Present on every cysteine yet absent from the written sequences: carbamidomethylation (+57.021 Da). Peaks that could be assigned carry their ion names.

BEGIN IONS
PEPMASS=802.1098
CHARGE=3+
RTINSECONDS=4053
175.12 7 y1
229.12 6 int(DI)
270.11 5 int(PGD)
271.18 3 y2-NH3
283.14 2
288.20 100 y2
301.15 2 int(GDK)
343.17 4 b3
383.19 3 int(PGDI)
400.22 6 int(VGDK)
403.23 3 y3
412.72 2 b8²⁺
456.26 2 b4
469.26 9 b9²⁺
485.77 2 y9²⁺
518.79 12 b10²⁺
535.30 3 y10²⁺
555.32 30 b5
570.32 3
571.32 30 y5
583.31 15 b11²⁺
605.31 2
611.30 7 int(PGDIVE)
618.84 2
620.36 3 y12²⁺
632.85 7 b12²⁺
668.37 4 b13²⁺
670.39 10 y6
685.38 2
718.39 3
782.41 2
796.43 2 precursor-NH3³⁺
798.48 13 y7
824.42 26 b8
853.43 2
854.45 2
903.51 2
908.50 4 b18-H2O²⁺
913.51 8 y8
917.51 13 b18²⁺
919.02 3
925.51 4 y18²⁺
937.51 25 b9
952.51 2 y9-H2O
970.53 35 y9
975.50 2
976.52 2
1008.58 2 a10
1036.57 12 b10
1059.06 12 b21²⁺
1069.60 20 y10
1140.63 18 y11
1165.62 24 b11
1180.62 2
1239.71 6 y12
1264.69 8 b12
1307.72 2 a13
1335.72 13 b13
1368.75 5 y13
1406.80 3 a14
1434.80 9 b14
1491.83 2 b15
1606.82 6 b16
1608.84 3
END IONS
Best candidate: ARDIVPGDIVEVAVGDKVPADIR
Reliability: 50%
Alternative assignments: ARDIVPGDIVEVAVGDKVPADLR [50%]

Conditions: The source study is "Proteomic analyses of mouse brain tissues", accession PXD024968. Taxon: Mus musculus. The peptides result from digestion with trypsin. Which instrument and fragmentation? Q Exactive HF and HCD.